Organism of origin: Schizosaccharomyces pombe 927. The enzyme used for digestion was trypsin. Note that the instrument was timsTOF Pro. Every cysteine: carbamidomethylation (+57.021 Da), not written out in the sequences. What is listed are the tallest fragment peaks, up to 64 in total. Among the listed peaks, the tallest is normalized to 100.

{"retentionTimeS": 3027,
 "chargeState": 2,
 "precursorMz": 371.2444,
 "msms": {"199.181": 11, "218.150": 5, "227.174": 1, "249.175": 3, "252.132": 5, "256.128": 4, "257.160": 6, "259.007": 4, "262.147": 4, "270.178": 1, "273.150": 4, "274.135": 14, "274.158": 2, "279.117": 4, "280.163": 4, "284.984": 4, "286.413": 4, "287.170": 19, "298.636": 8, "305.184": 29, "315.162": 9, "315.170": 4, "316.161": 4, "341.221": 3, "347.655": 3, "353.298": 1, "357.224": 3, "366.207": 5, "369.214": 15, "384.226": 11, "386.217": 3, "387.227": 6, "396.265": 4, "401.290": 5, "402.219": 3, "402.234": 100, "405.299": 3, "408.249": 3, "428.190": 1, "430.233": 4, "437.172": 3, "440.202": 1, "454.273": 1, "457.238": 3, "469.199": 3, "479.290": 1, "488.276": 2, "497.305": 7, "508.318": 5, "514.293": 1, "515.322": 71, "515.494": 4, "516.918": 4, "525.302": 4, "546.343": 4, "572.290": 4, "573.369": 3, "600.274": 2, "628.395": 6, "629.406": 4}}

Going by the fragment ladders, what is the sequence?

The precursor, m/z 371.2444 with charge state 2+, has neutral mass 740.474 Da.

y-ion ladder, read starting at the C-terminus, from H2O plus a proton (19.018):
y2 218.150: +199.132 = a gap that could be A + K
y3 305.184: +87.034 = S
y4 402.234: +97.050 = P
y5 515.322: +113.088 = L/I
y6 628.395: +113.073 = L/I
MH+ exceeds the last y ion by 113.09, corresponding to L/I

From these steps alone: LLLPS[199.132]. Leu and Ile weigh the same, so both are written L.

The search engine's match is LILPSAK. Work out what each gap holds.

- AK: calculated 199.132, observed 199.132
Its calculated mass is 740.480 Da, and the precursor gives 740.474.

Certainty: 99%
Fragment ions:
199.181 a_2
218.150 y_2
227.174 b_2
256.128 internal PSA
287.170 y_3-H2O
305.184 y_3
369.214 internal LPSA
384.226 y_4-H2O
402.234 y_4
497.305 y_5-H2O
515.322 y_5
628.395 y_6